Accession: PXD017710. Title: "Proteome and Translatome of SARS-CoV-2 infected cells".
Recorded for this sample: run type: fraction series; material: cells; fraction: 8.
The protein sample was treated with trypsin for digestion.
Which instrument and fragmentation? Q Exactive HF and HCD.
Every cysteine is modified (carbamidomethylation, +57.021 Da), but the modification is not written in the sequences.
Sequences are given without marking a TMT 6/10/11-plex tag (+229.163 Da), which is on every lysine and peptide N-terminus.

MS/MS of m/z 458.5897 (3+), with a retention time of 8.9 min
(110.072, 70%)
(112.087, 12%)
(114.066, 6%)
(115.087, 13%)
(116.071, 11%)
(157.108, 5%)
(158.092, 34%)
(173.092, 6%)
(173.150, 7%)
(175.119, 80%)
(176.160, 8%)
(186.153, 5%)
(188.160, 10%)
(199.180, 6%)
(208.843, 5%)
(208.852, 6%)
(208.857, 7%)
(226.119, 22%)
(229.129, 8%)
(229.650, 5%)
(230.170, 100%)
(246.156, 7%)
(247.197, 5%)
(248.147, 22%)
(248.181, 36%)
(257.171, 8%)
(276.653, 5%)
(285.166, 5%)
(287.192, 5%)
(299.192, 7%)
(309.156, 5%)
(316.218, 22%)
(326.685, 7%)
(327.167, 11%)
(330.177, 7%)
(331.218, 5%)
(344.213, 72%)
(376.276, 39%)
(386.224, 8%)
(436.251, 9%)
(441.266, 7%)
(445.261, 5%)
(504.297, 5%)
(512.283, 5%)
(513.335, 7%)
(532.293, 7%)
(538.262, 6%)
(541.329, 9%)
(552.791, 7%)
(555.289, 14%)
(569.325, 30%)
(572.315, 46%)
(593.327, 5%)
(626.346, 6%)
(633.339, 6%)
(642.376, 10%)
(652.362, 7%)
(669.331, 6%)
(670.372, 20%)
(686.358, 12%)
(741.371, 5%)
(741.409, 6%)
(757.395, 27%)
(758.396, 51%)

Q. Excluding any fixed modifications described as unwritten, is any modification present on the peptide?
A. No modifications to list.

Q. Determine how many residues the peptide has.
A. 8 residues in total.

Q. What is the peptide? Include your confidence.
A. TNSTNNHK
Match probability: 0.98

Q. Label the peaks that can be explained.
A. 230.170 [tag ion], 110.072 [immonium H], 376.276 [y1], 257.171 [y2^2], 513.335 [y2], 532.293 [b3], 633.339 [b4], 445.261 [b2], 331.218 [b1], 504.297 [a3]

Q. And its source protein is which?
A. Neuroplastin (NPTN, Q9Y639), residues 381 to 388.